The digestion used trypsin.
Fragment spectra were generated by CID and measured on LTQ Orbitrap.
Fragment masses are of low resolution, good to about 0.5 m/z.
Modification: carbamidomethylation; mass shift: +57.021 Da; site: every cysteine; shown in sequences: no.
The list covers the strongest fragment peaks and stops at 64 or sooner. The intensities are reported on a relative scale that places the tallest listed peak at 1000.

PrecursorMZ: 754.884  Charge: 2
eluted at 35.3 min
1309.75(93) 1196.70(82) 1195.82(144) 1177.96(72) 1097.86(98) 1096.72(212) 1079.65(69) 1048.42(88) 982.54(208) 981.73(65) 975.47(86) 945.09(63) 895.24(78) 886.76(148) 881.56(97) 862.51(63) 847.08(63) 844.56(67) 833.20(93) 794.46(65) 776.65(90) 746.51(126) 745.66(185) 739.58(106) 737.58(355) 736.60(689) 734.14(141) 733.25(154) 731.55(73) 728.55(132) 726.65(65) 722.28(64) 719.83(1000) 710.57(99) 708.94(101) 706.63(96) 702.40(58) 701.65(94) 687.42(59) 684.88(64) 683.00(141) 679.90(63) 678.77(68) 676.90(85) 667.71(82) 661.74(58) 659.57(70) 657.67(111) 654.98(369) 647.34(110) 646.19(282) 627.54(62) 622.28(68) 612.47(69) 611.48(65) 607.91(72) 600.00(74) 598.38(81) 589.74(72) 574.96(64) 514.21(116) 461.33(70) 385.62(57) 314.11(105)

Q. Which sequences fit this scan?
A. TVIVNTSFDADAQK
Chance of being right: 99%

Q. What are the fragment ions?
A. y12++ = 654.98 | y10 = 1096.72 | y9 = 982.54 | y11 = 1195.82 | b3 = 314.11 | y10 iso1 = 1097.86 | y8 = 881.56 | b10 = 1048.42 | y11 iso1 = 1196.70 | y11++ = 598.38 | y4 = 461.33 | y10-NH3 = 1079.65 | b8-H2O = 844.56 | y7 = 794.46 | b6-NH3 = 611.48 | b8 = 862.51 | a7 = 687.42

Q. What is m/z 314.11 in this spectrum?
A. You are looking at b3 at m/z 314.11, which corresponds to the first 3 residues (TVI), charge 1+.

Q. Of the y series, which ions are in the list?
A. y4, y7, y8, y9, y10, y11 and y12.

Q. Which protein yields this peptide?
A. Vacuolar protein 8 (ACA1_275830, L8GQE7), residues 346 to 359.